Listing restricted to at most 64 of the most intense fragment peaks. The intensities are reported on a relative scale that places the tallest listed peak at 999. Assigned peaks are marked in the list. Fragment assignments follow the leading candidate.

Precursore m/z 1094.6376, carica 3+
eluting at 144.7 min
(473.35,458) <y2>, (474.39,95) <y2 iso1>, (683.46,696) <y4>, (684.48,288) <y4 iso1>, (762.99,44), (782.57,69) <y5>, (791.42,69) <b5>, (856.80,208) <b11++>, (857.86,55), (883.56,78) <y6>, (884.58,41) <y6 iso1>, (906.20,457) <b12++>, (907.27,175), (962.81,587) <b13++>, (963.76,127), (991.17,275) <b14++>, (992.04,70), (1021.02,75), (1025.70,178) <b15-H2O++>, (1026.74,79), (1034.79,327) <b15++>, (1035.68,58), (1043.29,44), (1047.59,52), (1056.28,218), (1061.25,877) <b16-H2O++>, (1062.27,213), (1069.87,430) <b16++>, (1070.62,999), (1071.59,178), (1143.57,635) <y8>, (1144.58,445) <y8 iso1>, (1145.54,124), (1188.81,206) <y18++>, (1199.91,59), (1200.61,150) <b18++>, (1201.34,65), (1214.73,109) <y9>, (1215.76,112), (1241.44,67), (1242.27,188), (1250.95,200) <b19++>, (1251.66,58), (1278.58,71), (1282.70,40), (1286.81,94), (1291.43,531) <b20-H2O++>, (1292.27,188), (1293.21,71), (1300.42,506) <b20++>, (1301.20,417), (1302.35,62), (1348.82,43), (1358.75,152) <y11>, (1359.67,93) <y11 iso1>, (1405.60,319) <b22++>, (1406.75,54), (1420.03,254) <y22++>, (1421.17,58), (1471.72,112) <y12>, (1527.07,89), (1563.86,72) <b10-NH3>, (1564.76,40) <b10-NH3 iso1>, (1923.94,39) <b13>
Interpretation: [+229.1629]-TIPYSDK[+229.1629]LFGMVLGSAPYTVPLPK[+229.1629]
Est. probability: 99%
Could also be: none
PTMs: a TMT 6/10/11-plex tag on the N-terminus, a TMT 6/10/11-plex tag on K7 and a TMT 6/10/11-plex tag on K24 | Formula: C147[13C]12H252N29[15N]3O39S | Source protein: MICOS complex subunit Mic60 (Immt, Q8CAQ8) | Position in protein: 78-101 | Taxon: Mus musculus | Order taken from the database: T1-I2, P3-S5, K7-M11, P17-Y18, P21-L22, P23-K24

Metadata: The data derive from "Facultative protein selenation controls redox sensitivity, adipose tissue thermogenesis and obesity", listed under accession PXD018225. Sample: Mus musculus. The study developed a mass spectrometric method to detect selenium incorporated into proteins in place of sulfur, focusing on thermogenic adipose tissue in mice. It examined facultative selenocysteine incorporation at cysteine sites such as UCP1 C253 and the effect of dietary selenium supplementation. Cleavage enzyme: trypsin. Spectra were recorded on LTQ Orbitrap Velos using CID fragmentation. Low-resolution MS/MS; allow 0.5 m/z on fragment masses.